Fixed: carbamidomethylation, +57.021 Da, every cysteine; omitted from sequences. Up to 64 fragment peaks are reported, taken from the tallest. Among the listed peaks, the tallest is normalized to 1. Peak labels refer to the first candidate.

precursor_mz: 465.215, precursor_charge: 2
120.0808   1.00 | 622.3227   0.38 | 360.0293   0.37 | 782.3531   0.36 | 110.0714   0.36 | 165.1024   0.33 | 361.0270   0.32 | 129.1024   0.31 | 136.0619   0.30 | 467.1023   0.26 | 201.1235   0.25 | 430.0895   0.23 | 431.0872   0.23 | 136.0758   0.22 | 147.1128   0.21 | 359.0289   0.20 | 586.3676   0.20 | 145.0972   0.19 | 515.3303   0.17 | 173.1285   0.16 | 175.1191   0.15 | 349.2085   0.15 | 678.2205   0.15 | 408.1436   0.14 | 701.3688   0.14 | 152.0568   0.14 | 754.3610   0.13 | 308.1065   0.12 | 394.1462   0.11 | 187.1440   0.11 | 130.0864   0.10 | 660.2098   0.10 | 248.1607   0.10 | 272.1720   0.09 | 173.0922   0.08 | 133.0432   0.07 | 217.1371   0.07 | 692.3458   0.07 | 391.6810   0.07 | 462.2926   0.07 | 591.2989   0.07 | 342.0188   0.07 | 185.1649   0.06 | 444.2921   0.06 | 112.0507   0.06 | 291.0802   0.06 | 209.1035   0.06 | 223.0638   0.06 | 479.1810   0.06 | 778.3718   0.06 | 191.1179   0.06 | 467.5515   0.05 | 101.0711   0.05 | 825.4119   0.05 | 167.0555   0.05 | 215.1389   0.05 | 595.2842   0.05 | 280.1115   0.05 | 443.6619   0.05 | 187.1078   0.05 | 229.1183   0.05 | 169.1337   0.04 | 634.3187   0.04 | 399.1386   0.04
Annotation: 120.0808 -> imm. F | 129.1024 -> y(1)-H2O | 130.0864 -> y(1)-NH3 | 133.0432 -> imm. C(cam) | 147.1128 -> y(1) | 248.1607 -> y(2) | 280.1115 -> a(2) | 308.1065 -> b(2) | 349.2085 -> y(3) | 391.6810 -> y(6)²⁺ | 462.2926 -> y(4) | 622.3227 -> y(5) | 782.3531 -> y(6)
Peptide call: FCCLTTK
Conf.: 0.99
PTMs: only the fixed ones
Calculated mass: 928.4147 Da
Matched intensity: 31%
Observed mass: 928.415 Da

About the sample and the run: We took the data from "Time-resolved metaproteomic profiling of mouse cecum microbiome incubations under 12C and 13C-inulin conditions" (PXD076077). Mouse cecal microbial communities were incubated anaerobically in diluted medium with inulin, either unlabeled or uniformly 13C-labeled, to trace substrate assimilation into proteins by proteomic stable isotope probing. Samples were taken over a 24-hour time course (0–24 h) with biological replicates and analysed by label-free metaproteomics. For digestion, trypsin was used. Setup: Orbitrap Fusion, HCD.